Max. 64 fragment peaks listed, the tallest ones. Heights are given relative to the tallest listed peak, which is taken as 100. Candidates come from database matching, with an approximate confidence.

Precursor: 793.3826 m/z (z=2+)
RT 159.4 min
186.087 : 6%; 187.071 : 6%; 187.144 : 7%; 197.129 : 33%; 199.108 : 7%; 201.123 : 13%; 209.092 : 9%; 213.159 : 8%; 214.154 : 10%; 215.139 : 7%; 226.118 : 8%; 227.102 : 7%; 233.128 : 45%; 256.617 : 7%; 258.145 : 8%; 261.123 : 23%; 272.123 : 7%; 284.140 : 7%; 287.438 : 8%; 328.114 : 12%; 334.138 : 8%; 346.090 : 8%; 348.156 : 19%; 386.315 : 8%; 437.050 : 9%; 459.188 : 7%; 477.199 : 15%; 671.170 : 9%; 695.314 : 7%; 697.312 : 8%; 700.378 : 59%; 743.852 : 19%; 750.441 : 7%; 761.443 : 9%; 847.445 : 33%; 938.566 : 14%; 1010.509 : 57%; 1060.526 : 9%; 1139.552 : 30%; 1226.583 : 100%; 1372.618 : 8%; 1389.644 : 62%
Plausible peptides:
1. VPYSEYFPWLER (strong)
PTMs: none | Formula: C78H104N16O20 | Calculated monoisotopic mass: 1584.7613 Da | Error: -6.7 ppm | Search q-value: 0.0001 | Measured neutral mass: 1584.751 Da | Residues the ladder does not order: P8-R12
Marked peaks:
197.13	b2
233.13	internal PY-CO
261.12	internal PY
284.14	internal PW
348.16	internal PYS
477.20	internal PYSE
700.38	y5
743.85	y11++
847.45	y6
1010.51	y7
1139.55	y8
1226.58	y9
1372.62	y10-NH3
1389.64	y10

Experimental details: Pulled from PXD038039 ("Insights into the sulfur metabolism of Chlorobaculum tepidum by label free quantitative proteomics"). Sample: Chlorobaculum tepidum TLS. Recorded for this sample: material: whole cell lysate; time: 20 hours post incubation. Peptides were produced with trypsin as the protease. Spectra were acquired by HCD fragmentation.